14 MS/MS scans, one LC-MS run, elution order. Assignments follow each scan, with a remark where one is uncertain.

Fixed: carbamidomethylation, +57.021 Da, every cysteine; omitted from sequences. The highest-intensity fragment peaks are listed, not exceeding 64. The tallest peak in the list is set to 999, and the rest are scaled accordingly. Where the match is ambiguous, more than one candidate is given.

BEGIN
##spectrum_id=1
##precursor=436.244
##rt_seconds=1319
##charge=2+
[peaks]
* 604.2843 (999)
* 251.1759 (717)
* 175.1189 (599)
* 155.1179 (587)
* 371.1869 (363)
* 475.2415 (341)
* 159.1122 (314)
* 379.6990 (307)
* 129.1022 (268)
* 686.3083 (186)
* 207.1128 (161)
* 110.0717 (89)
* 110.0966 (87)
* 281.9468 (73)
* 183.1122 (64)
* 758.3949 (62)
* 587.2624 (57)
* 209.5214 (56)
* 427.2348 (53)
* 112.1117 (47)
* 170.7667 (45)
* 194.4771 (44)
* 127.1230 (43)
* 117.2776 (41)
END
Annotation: none
Suggested sequence: no confident match

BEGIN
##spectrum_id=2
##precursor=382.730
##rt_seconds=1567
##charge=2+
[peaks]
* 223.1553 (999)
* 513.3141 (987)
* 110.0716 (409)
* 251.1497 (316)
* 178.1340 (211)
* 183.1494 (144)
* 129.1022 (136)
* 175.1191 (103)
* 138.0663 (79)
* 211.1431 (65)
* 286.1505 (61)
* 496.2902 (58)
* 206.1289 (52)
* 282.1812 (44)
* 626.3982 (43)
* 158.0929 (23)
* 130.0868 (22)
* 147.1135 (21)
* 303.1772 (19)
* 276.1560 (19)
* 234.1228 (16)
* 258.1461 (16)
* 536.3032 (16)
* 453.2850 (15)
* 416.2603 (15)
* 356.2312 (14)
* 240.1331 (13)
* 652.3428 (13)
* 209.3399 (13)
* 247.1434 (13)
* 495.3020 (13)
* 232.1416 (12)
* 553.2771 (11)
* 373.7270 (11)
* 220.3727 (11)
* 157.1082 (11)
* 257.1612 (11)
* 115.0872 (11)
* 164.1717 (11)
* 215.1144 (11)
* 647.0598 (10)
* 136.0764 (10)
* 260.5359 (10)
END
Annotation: none
Suggested sequence: unassigned

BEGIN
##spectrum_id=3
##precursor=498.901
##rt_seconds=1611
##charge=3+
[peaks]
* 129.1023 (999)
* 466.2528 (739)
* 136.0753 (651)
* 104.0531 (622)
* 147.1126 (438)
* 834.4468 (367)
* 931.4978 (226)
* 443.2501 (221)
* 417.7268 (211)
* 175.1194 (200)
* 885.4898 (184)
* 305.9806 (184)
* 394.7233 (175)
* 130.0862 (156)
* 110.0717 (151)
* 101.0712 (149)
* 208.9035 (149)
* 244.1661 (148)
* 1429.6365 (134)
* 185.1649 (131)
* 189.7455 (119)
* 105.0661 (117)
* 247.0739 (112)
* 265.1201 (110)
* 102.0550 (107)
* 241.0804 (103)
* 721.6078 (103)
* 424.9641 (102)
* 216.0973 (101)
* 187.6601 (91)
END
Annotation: none
Suggested sequence: none found

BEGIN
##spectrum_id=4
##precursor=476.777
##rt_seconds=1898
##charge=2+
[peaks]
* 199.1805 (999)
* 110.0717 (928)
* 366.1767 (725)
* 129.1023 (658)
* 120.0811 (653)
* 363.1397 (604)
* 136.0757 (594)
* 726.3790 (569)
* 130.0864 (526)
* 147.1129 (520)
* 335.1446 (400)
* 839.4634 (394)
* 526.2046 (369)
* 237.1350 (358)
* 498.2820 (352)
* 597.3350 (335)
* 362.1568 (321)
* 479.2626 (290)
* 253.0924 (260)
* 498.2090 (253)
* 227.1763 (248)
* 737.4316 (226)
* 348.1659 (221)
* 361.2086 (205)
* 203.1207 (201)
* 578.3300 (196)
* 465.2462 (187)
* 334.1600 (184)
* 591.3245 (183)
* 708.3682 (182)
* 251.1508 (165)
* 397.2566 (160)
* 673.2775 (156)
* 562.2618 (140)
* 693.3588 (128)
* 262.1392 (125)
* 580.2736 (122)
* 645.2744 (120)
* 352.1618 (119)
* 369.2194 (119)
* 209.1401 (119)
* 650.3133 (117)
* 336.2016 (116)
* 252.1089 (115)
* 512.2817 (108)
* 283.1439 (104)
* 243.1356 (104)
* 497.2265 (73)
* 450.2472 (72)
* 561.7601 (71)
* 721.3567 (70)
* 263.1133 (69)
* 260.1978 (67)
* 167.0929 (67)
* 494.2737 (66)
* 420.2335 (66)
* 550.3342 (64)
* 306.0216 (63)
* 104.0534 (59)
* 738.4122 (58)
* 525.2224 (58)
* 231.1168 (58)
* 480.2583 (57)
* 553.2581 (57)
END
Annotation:
110.0717,H immonium
129.1023,y1-H2O
130.0864,y1-NH3
147.1129,y1
199.1805,a2
227.1763,b2
262.1392,y2
336.2016,int VHV
348.1659,int EVH-H2O
352.1618,int HVD
361.2086,y3
366.1767,int EVH
420.2335,y7++
465.2462,int EVHV
479.2626,int LEVH
480.2583,y4-H2O
597.3350,y5
708.3682,y6-H2O
726.3790,y6
839.4634,y7
Suggested sequence: ILEVHVDK (prob. 85%)
Modifications: none | Formula: C43H73N11O13

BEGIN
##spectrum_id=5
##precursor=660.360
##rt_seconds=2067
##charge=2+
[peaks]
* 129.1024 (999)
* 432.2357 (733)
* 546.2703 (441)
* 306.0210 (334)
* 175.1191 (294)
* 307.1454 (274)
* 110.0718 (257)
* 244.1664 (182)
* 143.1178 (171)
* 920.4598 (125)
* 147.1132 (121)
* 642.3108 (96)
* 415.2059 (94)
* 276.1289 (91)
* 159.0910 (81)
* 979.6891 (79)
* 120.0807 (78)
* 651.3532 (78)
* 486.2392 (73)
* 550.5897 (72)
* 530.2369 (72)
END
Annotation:
120.0807,F immonium
129.1024,y1-H2O
147.1132,y1
307.1454,y2
546.2703,y5
651.3532,prec-H2O++
920.4598,y8
Suggested sequence: KATVFLNPAACK (prob. 90%)
Modifications: only the fixed ones | Formula: C59H98N16O16S

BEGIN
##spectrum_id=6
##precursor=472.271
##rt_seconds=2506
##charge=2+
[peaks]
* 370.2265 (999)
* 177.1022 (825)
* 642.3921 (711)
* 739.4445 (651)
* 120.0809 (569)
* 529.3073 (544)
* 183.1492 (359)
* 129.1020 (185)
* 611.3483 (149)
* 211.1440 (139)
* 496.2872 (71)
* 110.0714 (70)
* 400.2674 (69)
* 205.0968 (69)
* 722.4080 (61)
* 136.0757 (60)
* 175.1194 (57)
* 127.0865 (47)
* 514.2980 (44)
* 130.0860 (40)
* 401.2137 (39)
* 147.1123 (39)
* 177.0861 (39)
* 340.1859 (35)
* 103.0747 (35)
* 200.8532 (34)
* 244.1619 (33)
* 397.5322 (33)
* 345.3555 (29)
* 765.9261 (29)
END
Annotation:
120.0809,F immonium
175.1194,y1
177.1022,a2
183.1492,int LP-CO
205.0968,b2
211.1440,int LP
340.1859,int PEL
370.2265,y6++
496.2872,y4-H2O
514.2980,y4
611.3483,y5
739.4445,y6
Suggested sequence: FGKPELPR (prob. 55%)

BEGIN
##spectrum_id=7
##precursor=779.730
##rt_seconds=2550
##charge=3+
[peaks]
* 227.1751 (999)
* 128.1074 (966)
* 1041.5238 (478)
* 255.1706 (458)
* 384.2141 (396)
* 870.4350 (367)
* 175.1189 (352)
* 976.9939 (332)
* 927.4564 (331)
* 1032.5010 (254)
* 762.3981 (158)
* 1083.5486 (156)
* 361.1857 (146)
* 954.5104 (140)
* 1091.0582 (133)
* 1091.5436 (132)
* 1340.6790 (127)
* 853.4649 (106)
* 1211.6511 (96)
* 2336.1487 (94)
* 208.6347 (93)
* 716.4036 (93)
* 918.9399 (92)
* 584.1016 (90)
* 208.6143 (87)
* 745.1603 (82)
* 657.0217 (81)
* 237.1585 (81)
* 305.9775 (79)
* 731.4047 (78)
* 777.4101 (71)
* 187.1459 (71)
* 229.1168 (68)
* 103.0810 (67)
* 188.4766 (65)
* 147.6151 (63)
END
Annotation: none
Suggested sequence: unassigned

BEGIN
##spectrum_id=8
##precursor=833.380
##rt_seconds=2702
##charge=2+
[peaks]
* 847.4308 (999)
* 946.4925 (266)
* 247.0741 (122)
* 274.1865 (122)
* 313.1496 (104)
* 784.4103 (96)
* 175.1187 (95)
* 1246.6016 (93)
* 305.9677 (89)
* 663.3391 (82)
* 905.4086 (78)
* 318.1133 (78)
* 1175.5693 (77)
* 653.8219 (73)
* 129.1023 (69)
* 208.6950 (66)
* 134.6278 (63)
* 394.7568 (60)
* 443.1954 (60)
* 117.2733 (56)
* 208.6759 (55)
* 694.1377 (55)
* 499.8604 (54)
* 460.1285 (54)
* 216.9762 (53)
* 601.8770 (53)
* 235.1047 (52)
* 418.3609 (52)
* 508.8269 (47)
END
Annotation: none
Suggested sequence: no reliable match

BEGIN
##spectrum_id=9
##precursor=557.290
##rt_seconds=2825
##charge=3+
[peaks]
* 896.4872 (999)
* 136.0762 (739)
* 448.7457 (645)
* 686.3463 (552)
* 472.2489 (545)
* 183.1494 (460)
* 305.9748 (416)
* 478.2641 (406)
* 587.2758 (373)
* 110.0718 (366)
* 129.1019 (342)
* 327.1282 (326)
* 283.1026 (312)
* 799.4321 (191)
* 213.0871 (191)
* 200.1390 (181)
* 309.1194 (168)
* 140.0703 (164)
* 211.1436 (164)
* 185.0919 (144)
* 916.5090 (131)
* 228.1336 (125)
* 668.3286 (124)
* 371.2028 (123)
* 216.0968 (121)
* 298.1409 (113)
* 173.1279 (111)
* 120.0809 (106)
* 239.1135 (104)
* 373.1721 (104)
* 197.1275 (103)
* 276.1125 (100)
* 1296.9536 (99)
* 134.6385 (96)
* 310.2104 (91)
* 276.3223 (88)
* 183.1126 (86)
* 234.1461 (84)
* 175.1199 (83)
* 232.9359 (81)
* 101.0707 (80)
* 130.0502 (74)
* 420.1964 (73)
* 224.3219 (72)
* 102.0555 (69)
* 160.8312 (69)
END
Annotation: none
Suggested sequence: no confident match

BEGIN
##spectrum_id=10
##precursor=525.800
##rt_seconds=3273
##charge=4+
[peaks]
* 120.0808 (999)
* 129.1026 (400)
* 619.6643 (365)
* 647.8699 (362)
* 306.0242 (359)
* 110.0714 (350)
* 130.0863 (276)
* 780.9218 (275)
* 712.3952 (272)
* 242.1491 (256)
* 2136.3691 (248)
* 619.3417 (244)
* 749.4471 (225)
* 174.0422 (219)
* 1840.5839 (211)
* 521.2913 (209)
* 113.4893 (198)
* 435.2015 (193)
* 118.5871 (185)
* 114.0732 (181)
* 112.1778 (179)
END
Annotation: none
Suggested sequence: not identified

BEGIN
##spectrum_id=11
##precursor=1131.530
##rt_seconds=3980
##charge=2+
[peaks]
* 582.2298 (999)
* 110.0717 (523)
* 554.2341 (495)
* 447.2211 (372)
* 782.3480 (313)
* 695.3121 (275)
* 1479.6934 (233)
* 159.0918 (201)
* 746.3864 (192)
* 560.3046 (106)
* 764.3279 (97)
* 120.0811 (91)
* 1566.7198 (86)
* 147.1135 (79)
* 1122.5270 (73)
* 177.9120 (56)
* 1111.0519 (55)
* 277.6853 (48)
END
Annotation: none
Suggested sequence: unidentified

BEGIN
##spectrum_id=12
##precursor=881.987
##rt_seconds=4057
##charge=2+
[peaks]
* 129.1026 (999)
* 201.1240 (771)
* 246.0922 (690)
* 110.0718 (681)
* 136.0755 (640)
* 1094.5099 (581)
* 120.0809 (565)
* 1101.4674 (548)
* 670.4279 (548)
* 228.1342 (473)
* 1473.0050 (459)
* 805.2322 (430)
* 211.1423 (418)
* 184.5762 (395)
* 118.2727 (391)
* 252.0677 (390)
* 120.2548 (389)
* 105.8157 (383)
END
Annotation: none
Suggested sequence: unassigned

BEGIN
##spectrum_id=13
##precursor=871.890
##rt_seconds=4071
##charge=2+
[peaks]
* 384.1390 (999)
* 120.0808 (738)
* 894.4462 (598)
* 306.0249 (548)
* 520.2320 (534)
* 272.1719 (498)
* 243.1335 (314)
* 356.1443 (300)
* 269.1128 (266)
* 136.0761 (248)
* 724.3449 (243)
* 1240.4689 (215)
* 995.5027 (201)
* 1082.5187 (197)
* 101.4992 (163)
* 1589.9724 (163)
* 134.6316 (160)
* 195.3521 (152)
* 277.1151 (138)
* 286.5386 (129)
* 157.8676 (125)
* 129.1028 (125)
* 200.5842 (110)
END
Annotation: none
Suggested sequence: not identified

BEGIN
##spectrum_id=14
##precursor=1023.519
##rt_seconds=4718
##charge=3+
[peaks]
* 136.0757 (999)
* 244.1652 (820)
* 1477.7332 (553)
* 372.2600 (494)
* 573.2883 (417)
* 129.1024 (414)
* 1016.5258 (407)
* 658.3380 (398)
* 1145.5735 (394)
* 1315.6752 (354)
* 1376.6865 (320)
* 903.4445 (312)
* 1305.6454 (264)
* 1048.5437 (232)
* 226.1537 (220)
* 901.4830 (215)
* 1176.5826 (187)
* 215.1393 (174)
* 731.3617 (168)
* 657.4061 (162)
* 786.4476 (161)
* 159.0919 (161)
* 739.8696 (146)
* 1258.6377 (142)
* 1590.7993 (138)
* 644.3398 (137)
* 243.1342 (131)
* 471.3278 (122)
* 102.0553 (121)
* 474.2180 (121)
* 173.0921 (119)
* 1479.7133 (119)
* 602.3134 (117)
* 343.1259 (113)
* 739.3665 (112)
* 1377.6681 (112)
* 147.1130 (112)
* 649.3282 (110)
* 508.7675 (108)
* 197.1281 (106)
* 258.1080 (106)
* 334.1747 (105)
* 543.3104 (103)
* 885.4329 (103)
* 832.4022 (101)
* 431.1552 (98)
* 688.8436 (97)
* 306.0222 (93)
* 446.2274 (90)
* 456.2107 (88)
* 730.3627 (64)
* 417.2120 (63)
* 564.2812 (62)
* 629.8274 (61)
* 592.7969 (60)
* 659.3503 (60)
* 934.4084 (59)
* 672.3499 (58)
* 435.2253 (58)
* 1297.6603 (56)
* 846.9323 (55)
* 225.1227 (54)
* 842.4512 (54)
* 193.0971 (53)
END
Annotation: none
Suggested sequence: no peptide assigned

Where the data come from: Source organism: Homo sapiens. Conditions of this sample: run type: fraction series; material: kidney cortex biopsy, pooled; fraction: gel slice 14. Protease used: trypsin. Instrument of acquisition: Q Exactive HF.